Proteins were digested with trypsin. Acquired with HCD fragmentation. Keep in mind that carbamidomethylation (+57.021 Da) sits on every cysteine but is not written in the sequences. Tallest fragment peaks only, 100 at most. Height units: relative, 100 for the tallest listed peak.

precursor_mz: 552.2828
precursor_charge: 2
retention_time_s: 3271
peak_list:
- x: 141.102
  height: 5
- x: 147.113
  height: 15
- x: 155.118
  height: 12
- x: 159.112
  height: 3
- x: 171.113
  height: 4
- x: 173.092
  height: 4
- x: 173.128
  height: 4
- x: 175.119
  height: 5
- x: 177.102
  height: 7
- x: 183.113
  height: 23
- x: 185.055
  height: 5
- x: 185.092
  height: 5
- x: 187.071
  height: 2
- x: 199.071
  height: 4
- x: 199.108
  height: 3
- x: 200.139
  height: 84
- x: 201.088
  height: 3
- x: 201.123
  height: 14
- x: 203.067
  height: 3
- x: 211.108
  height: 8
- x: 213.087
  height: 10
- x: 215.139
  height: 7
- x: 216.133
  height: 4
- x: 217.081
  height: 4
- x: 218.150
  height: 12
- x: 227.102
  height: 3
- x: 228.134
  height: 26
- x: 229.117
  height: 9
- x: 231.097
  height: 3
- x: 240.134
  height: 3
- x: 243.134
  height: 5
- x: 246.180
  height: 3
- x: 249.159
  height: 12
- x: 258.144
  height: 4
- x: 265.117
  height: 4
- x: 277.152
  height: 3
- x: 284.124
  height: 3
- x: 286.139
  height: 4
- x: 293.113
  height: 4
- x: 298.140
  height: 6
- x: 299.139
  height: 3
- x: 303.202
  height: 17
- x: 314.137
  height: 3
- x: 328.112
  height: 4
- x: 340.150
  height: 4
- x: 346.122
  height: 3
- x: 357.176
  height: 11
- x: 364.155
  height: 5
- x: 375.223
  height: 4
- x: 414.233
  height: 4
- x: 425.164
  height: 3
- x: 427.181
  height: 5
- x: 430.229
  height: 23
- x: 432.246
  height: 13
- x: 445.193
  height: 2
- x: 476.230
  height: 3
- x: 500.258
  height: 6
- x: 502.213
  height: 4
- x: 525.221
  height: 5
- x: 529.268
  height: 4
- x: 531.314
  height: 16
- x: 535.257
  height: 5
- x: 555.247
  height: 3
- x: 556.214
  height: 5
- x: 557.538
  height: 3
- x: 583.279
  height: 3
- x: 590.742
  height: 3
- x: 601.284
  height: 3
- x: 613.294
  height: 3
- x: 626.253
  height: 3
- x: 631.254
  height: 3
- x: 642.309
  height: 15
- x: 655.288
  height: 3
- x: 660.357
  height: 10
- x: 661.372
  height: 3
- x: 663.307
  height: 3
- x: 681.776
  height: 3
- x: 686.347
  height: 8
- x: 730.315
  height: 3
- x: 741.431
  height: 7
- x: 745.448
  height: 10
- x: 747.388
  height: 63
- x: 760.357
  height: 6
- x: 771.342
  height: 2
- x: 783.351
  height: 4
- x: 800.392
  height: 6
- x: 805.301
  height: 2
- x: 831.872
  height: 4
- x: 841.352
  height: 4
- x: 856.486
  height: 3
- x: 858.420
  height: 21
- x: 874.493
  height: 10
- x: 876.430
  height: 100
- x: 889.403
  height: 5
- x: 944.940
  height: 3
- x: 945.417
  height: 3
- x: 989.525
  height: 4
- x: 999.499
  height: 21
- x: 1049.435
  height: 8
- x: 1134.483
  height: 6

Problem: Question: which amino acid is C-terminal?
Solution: Lysine, written K.

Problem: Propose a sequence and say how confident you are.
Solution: NLQ(deam)SEVEGVK
Conf.: very high

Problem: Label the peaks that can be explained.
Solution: 876.43 is y8, 200.14 is a2, 747.39 is y7, 228.13 is b2, 858.42 is y8-H2O, 303.20 is y3, 531.31 is y5, 147.11 is y1, 201.12 is int. EV-CO, 432.25 is y4, 357.18 is b3, 660.36 is y6, 229.12 is int. EV, 211.11 is b2-NH3, 215.14 is int. LQ(deam)-CO, 243.13 is int. LQ(deam), 427.18 is b4-NH3, 340.15 is b3-NH3, 286.14 is int. VEG, 328.11 is int. Q(deam)SE-H2O, 217.08 is int. Q(deam)S, 841.35 is b8-NH3, 783.35 is b7-H2O, 199.07 is int. Q(deam)S-H2O, 414.23 is y4-H2O, 655.29 is b6-NH3, 246.18 is y2, 346.12 is int. Q(deam)SE, 445.19 is int. Q(deam)SEV, 187.07 is int. EG

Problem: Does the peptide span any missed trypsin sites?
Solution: None present.

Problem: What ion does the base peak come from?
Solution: mz=876.430; ion=y8; description=the last 8 residues (QSEVEGVK), charge 1+

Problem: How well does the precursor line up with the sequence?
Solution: The m/z calculates to 552.2826, so the error is +0.4 ppm.